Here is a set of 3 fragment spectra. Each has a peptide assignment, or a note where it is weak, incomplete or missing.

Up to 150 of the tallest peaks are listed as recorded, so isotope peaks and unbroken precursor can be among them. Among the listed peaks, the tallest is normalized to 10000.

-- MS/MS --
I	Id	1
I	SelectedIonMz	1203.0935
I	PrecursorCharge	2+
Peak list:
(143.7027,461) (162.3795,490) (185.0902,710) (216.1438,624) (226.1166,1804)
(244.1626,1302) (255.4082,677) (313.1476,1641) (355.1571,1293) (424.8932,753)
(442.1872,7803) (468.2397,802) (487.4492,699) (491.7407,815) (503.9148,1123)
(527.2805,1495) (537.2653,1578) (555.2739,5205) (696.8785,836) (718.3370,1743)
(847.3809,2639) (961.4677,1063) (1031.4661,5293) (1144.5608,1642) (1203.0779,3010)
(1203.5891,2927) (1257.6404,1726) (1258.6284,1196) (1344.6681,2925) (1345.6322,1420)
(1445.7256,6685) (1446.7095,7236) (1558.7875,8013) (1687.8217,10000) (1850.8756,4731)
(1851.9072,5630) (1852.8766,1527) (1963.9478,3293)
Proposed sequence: SPQELYELTSLICE(-18.01)LM(+15.99)PCLPK, 0.80
Measured neutral mass: 2404.172 Da
Ions assigned: 244.1626 y2; 1031.4661 y9; 1144.5608 y10; 1257.6404 y11; 1344.6681 y12; 1445.7256 y13; 1558.7875 y14; 1687.8217 y15; 1850.8756 y16; 1963.9478 y17; 185.0902 b2; 313.1476 b3; 442.1872 b4; 555.2739 b5; 718.3370 b6; 847.3809 b7; 537.2653 b5-H2O; 527.2805 a5; 226.1166 PQ internal; 355.1571 PQE internal; 468.2397 PQEL internal

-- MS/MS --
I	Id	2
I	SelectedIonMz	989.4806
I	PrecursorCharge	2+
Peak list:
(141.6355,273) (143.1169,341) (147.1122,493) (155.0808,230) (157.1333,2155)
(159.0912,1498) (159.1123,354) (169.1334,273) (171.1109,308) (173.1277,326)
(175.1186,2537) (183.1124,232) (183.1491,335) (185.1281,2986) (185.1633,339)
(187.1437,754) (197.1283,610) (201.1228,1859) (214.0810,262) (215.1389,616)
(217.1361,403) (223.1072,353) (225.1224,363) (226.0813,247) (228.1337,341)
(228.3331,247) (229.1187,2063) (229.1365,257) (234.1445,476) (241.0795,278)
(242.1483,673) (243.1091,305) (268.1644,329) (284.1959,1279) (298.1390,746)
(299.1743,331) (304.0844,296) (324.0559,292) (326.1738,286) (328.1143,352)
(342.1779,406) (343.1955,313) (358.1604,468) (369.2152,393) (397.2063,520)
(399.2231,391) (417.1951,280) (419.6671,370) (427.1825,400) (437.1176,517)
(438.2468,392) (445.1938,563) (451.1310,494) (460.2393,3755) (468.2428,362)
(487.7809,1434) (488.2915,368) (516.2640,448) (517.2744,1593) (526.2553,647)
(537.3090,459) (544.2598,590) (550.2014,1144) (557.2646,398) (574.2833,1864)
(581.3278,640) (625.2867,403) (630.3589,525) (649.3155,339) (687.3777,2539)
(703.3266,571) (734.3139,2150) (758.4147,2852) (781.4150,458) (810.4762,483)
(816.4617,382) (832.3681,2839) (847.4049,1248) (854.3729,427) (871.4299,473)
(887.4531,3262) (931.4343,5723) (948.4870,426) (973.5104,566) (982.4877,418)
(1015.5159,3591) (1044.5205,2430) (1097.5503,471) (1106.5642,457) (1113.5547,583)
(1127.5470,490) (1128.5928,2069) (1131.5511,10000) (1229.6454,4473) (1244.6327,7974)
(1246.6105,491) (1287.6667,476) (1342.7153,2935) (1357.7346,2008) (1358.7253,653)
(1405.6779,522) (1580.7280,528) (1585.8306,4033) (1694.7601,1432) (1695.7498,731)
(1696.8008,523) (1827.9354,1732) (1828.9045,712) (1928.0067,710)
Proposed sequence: AIVDC(+119.00)IISIVEENPESK, 0.90
Chemical formula: C83H140N20O31S2; Precursor error: +1.6 ppm; Explained intensity: 46%; Organism: Homo sapiens; Measured neutral mass: 1976.947 Da
Ions assigned: 147.1122 y1; 234.1445 y2; 460.2393 y4; 574.2833 y5; 703.3266 y6; 832.3681 y7; 931.4343 y8; 1044.5205 y9; 1131.5511 y10; 1244.6327 y11; 1694.7601 y14; 185.1281 b2; 284.1959 b3; 399.2231 b4; 734.3139 b6; 847.4049 b7; 157.1333 a2; 173.1277 IS-CO internal; 183.1124 IS-H2O internal; 201.1228 IS internal; 229.1187 VE internal; 358.1604 VEE internal; 437.1176 VDC(+119.00) internal; 451.1310 DC(+119.00)I internal; 550.2014 IVDC(+119.00) internal; 1695.7498 y14 isotope

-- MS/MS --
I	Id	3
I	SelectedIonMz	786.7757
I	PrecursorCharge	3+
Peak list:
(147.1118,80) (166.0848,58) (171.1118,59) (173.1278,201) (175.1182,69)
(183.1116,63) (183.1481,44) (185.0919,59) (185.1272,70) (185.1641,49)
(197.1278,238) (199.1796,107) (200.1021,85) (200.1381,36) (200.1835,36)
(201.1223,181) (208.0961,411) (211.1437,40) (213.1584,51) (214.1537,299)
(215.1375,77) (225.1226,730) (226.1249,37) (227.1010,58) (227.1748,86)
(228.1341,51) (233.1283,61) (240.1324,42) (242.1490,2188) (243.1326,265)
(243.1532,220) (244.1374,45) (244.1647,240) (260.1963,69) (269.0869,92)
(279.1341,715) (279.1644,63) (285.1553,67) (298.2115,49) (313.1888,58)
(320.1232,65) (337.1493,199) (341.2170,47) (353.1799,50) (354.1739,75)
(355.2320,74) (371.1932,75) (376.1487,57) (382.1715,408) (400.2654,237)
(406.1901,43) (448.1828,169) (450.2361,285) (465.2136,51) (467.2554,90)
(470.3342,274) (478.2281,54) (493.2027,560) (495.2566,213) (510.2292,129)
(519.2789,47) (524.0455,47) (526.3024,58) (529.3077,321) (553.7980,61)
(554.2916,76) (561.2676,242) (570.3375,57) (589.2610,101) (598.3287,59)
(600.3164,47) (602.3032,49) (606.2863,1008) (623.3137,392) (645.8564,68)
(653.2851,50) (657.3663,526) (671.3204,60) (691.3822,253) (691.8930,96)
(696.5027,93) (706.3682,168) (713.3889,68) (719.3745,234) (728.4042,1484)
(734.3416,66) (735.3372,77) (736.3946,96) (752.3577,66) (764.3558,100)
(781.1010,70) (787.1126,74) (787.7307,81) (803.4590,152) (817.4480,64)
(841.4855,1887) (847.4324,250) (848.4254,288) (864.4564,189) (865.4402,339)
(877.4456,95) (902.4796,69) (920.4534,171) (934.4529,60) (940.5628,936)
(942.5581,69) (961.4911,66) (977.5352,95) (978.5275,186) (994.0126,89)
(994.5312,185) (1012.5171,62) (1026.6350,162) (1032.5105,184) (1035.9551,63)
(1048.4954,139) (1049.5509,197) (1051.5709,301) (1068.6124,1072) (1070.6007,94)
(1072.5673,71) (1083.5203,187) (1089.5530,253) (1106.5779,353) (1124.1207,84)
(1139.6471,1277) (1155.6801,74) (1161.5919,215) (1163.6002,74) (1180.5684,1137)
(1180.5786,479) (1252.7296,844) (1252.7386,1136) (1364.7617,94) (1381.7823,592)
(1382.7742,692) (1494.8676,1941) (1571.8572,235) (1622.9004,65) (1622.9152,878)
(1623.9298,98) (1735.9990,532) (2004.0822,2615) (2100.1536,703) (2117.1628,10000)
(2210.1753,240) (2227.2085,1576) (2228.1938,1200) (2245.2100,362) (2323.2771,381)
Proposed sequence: LQLNGN(-17.03)LQLELAQVLAQERPK, 0.35; LQLN(-17.03)GNLQLELAQVLAQERPK, 0.35
Measured neutral mass: 2357.305 Da
Ions assigned (top candidate): 147.1118 y1; 244.1647 y2; 400.2654 y3; 529.3077 y4; 657.3663 y5; 728.4042 y6; 841.4855 y7; 940.5628 y8; 1068.6124 y9; 1139.6471 y10; 1252.7386 y11; 1381.7823 y12; 1494.8676 y13; 1622.9152 y14; 1735.9990 y15; 2004.0822 y18; 2117.1628 y19; 2245.2100 y20; 242.1490 b2; 355.2320 b3; 526.3024 b5; 623.3137 b6; 736.3946 b7; 864.4564 b8; 977.5352 b9; 1106.5779 b10; 2100.1536 y19-NH3; 2227.2085 y20-H2O; 225.1226 b2-NH3; 606.2863 b6-NH3; 719.3745 b7-NH3; 847.4324 b8-NH3; 1089.5530 b10-NH3; 214.1537 a2; 781.1010 parent-NH3(3+); 185.1272 LA internal; 185.1641 VL-CO internal; 200.1021 AQ internal; 200.1381 LN-CO internal; 213.1584 VL internal; 215.1375 LE-CO internal; 228.1341 LN internal; 243.1326 LE internal; 269.0869 NGN(-17.03) internal; 285.1553 LNG internal; 313.1888 LAQ internal; 341.2170 QVL internal; 353.1799 QLE-H2O internal; 371.1932 QLE internal; 382.1715 LNGN(-17.03) internal; 226.1249 b2-NH3 isotope; 243.1532 b2 isotope; 244.1374 LE internal isotope; 1382.7742 y12 isotope; 1623.9298 y14 isotope; 2228.1938 y20-H2O isotope

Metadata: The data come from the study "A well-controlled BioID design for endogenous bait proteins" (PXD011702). Taxon: Homo sapiens. Proteins were digested with trypsin. The instrument used was Q Exactive. The peak lists were processed by MaxQuant, which moves fragments of known charge to their 1+ m/z.